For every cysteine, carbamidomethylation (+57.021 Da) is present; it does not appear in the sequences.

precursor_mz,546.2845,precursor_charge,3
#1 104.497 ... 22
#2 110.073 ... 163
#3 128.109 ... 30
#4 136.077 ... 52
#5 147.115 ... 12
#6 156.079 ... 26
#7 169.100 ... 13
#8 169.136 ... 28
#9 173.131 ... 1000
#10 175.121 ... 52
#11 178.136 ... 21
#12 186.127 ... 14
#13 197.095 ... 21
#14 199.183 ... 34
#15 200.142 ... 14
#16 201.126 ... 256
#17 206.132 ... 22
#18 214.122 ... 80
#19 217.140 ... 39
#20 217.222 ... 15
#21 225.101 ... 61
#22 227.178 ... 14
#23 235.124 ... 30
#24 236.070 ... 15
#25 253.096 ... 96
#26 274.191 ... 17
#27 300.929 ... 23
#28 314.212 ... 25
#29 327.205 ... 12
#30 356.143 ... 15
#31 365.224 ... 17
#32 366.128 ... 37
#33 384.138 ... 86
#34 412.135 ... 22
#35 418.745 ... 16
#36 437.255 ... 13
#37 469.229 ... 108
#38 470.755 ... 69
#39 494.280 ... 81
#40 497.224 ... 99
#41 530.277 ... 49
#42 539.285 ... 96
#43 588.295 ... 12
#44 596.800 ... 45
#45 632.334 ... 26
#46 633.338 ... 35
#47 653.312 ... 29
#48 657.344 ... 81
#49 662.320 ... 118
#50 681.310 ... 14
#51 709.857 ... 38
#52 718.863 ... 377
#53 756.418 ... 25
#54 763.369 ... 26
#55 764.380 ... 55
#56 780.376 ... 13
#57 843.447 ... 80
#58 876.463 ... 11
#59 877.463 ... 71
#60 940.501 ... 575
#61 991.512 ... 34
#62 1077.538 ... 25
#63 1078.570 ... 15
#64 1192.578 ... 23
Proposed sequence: SLLMDHPSVYGYVR
How sure: 0.99
PTMs: none
Mass error: +14.5 ppm
Backbone bonds with an ion: 12 of 13
Protein: Alpha,alpha-phosphotrehalase (treC, A0A7Z8D0K5)
Residues: 477-490
Measured neutral mass: 1635.832 Da
Order taken from the database: S1-L2
Labelled peaks: imm(H) = 110.073; imm(Y) = 136.077; a2 = 173.131; y1 = 175.121; int(LL-CO) = 199.183; b2 = 201.126; int(DH-CO) = 225.101; int(LL) = 227.178; int(HP) = 235.124; int(DH) = 253.096; y2 = 274.191; b3 = 314.212; int(MDH) = 384.138; y3 = 437.255; y8 2+ = 470.755; y4 = 494.280; int(LMDH) = 497.224; y9-H2O 2+ = 530.277; y9 2+ = 539.285; y10 2+ = 596.800; y11-H2O 2+ = 653.312; y5 = 657.344; y11 2+ = 662.320; y12-H2O 2+ = 709.857; y12 2+ = 718.863; y6 = 756.418; y7 = 843.447; y8 = 940.501

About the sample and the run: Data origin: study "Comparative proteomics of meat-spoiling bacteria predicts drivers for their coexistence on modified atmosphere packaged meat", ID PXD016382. Experimental condition: material: bacterial cells; medium: meat simulation medium; time: exponential growth phase. The proteins had been digested by trypsin. Acquired on Q Exactive HF-X with HCD.